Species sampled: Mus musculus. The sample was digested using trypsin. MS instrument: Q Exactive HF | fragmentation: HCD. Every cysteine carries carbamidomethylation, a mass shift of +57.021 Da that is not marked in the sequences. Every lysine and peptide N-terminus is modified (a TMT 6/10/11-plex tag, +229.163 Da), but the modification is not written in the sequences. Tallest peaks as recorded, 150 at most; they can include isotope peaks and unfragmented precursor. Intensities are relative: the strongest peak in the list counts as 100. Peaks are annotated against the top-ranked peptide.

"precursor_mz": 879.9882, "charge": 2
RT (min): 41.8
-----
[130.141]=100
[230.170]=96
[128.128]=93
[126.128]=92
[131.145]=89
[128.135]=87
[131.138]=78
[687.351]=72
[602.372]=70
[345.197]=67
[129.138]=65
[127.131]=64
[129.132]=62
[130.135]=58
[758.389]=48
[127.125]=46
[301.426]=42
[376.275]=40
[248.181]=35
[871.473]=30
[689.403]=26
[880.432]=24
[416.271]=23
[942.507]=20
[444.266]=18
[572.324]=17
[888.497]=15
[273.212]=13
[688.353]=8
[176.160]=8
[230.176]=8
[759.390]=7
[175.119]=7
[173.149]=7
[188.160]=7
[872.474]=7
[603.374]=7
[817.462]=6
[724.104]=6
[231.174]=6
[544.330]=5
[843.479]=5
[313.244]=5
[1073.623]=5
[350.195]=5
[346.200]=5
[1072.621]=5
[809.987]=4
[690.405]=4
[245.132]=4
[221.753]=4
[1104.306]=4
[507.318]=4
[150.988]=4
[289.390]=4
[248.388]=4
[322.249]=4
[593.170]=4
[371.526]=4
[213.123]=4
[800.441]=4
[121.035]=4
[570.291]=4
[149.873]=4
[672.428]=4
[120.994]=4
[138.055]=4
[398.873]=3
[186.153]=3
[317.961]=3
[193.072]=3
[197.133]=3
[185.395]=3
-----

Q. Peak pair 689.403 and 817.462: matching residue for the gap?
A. For a gap of 128.059, the match is glutamine (Q), with residue mass 128.059.

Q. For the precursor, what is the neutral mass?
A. It is 1757.962 Da, since (m/z − 1.00728) × 2 gives that value.

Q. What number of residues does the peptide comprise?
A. Length: 12 residues.

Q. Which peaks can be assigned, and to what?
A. 376.28 y1; 602.37 y3; 689.40 y4; 817.46 y5; 888.50 y6; 1072.62 y8; 345.20 b1; 444.27 b2; 572.32 b3; 687.35 b4; 758.39 b5; 871.47 b6; 942.51 b7; 800.44 y5-NH3; 416.27 a2; 544.33 a3; 843.48 a6; 230.17 whole tag; 126.13 tag reporter; 127.13 tag reporter; 127.13 tag reporter; 128.13 tag reporter; 128.14 tag reporter; 129.13 tag reporter; 129.14 tag reporter; 130.14 tag reporter; 130.14 tag reporter; 131.14 tag reporter; 131.15 tag reporter; 231.17 whole tag isotope; 346.20 b1 isotope; 603.37 y3 isotope; 688.35 b4 isotope; 690.41 y4 isotope; 759.39 b5 isotope; 872.47 b6 isotope; 1073.62 y8 isotope

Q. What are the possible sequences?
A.
* DVQDAIAQSPEK [secure, 99%]